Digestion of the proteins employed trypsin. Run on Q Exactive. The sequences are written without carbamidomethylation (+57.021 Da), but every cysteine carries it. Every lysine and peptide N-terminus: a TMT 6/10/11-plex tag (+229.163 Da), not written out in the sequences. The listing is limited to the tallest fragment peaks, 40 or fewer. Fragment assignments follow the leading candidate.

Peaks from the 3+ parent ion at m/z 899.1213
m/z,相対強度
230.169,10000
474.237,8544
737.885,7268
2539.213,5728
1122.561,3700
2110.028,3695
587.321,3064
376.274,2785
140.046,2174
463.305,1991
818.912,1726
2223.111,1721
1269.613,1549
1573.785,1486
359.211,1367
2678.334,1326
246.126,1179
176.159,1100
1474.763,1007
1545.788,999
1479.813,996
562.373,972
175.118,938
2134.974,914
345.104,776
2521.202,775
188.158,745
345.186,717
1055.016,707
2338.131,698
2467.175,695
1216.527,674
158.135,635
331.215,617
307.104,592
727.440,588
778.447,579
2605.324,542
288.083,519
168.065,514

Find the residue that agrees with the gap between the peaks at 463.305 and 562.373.
That is a gap of 99.068, so it matches valine (V) (residue mass 99.068).

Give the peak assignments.
230.169: cleaved tag, 331.215: a1, 359.211: b1, 376.274: y1, 463.305: y2, 474.237: b2, 562.373: y3, 587.321: b3, 778.447: y5, 1055.016: y14++, 1122.561: y8, 1216.527: b8, 1479.813: y9, 1545.788: a9, 1573.785: b9

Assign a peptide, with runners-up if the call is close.
EDLPCNEEKPSCSEVSK (firm)

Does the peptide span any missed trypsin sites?
There are none.

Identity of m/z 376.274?
The m/z 376.274 peak is y1, meaning the last residue (K), charge 1+.

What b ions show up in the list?
b1, b2, b3, b8 and b9.

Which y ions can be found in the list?
y1, y2, y3, y5, y8, y9 and y14.